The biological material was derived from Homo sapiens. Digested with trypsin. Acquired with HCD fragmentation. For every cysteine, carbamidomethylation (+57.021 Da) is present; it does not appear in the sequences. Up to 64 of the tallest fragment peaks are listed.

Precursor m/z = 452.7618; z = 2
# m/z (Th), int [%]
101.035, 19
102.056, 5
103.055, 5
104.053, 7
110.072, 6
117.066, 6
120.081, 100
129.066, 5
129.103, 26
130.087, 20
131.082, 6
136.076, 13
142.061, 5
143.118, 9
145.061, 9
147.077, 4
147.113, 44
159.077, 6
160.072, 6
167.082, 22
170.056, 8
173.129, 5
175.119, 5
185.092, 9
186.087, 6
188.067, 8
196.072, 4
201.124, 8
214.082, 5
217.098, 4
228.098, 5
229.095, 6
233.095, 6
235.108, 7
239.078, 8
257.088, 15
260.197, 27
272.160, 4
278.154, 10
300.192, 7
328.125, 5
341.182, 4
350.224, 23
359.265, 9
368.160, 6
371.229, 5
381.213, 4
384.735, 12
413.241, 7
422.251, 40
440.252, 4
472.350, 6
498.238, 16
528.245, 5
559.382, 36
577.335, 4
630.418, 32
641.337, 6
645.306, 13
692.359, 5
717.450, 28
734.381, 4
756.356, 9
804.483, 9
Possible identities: {"(+43.01)-GSSASLVLK": "99%"}
PTMs: carbamylation on the N-terminus
Intensity explained: 44%
Bonds covered: 8 of 8
Protein match: Solute carrier family 25 member 3 (SLC25A3, Q00325)
Location: 296-304
Species: Homo sapiens
Measured neutral mass: 903.509 Da
Peaks accounted for: b1+ (101.04); y1-H2O+ (129.10); y1-NH3+ (130.09); y1+ (147.11); a2+ (160.07); b2-H2O+ (170.06); b2+ (188.07); b3-H2O+ (257.09); y2+ (260.20); int(ASL) (272.16); int(SLV) (300.19); b4-H2O+ (328.13); y7-H2O++ (350.22); y3+ (359.27); int(ASLV) (371.23); y4+ (472.35); b6-H2O+ (528.25); y5+ (559.38); y6+ (630.42); y7+ (717.45); y8+ (804.48)